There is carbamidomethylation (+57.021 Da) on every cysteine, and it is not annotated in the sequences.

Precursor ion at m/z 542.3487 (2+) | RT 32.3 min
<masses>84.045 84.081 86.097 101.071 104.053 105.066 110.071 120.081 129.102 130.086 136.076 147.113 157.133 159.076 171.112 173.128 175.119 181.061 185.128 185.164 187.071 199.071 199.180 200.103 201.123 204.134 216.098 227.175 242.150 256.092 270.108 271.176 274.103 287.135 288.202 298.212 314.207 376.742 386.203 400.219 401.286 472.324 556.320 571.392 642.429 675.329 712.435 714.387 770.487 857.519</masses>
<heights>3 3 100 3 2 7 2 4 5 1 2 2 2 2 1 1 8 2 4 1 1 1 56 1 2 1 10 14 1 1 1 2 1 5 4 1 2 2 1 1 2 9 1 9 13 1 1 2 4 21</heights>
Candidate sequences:
1) LISQAVAIIR - confident, 99%
Elemental formula: C49H90N14O13; Explained intensity: 86%; Backbone bonds with an ion: 8 of 9; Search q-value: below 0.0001; Taxon: Aliivibrio salmonicida; Order taken from the database: none
Labelled peaks:
mz,ion
84.045,immonium Q-NH3
86.097,immonium L/I
101.071,immonium Q
157.133,internal AI-CO
171.112,internal AV
173.128,internal IS-CO
175.119,y1
185.128,internal AI
199.180,a2
200.103,internal QA
201.123,internal IS
216.098,internal SQ
227.175,b2
242.150,internal AVA
271.176,y2-NH3
287.135,internal SQA
288.202,y2
298.212,internal AII
314.207,b3
386.203,internal SQAV
400.219,internal ISQA
401.286,y3
472.324,y4
571.392,y5
642.429,y6
770.487,y7
857.519,y8

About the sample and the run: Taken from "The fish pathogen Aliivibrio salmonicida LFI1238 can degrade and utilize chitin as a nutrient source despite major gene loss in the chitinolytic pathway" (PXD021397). Species sampled: Aliivibrio salmonicida LFI1238. Cultures in minimal medium with 1% beta-chitin harvested at mid-exponential phase; supernatant, pellet and chitin-bound fractions; BugBuster lysis, TCA precipitation, short SDS-gel cleanup, in-gel trypsin digestion, C18 ZipTip; label-free LC-MS/MS on Q Exactive. Conditions of this sample: strain: LFI1238; medium: minimal medium with 1% beta-chitin as sole carbon source; time: mid-exponential phase. Proteins were proteolysed with trypsin. The instrument was Q Exactive, and the fragmentation method was HCD.